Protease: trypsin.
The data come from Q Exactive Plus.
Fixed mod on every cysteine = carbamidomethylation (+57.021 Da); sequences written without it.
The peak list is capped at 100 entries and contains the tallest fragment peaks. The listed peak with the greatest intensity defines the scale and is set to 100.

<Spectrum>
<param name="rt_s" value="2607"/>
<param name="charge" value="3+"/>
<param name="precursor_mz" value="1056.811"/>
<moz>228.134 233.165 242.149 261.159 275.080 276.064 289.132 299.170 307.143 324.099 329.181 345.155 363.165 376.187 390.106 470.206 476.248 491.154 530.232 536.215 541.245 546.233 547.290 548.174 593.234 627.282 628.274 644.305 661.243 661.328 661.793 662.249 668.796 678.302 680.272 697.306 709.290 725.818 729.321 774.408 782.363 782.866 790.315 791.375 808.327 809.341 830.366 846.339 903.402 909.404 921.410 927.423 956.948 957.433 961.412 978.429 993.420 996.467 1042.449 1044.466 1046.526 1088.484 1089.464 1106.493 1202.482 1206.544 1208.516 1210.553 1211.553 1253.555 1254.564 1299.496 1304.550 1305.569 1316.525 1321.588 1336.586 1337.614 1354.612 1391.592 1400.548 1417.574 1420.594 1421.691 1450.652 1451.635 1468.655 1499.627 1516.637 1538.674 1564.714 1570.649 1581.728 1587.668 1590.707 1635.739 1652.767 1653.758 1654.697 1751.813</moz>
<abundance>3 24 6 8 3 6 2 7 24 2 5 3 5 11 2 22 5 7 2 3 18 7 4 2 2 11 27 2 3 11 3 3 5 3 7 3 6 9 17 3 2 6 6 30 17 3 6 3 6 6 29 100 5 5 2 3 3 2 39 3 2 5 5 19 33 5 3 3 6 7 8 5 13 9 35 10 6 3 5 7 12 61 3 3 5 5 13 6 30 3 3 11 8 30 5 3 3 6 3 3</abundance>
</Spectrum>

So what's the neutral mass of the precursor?
From (m/z − 1.00728) × 3 we get 3167.411 Da.

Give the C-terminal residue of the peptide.
K, lysine.

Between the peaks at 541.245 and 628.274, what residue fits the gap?
Taking the difference yields 87.029, in agreement with serine (S), residue mass 87.032.

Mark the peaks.
307.143: y2 +CK
470.206: y3 +Y
541.245: y4 +A
628.274: y5 +S
729.321: y6 +T
830.366: y7 +T
927.423: y8 +P
1042.449: y9 +D
1202.482: y10 +C
1316.525: y11 +N
1417.574: y12 +T
709.290: y12++
1516.637: y13 +V
1587.668: y14 +A
261.159: b2 +FI
376.187: b3 +D
536.215: b4 +C
593.234: b5 +G
680.272: b6 +S
808.327: b7 +Q
921.410: b8 +L
978.429: b9 +G
1106.493: b10 +Q
1253.555: b11 +F
1354.612: b12 +T
1468.655: b13 +N
1581.728: b14 +I
1652.767: b15 +A
1751.813: b16 +V
289.132: y2-H2O
909.404: y8-H2O
1299.496: y11-NH3
1400.548: y12-NH3
1499.627: y13-NH3
1570.649: y14-NH3
662.249: b6-H2O
790.315: b7-H2O
903.402: b8-H2O
961.412: b9-NH3
1088.484: b10-H2O
1089.464: b10-NH3
1336.586: b12-H2O
1450.652: b13-H2O
1451.635: b13-NH3
1564.714: b14-NH3
1635.739: b15-NH3
233.165: a2
228.134: internal NI
242.149: internal QL
275.080: internal NC
276.064: internal DC
299.170: internal QLG
324.099: internal YC
329.181: internal SQL
345.155: internal FTN-H2O
363.165: internal FTN
390.106: internal NCD
476.248: internal FTNI
491.154: internal TNCD
1254.564: b11 13C

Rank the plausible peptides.
FIDCGSQLGQFTNIAVTNCDPTTSAYCK
Estimated confidence: 99%
Alternative assignments: none

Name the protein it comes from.
MD-2-related lipid-recognition domain-containing protein (NEZAVI_LOCUS4454, A0A9P0H4J3), residues 26 to 53.

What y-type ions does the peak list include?
y2, y3, y4, y5, y6, y7, y8, y9, y10, y11, y12, y13 and y14.

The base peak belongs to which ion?
m/z 927.423 corresponds to y8, i.e. the last 8 residues (PTTSAYCK), charge 1+.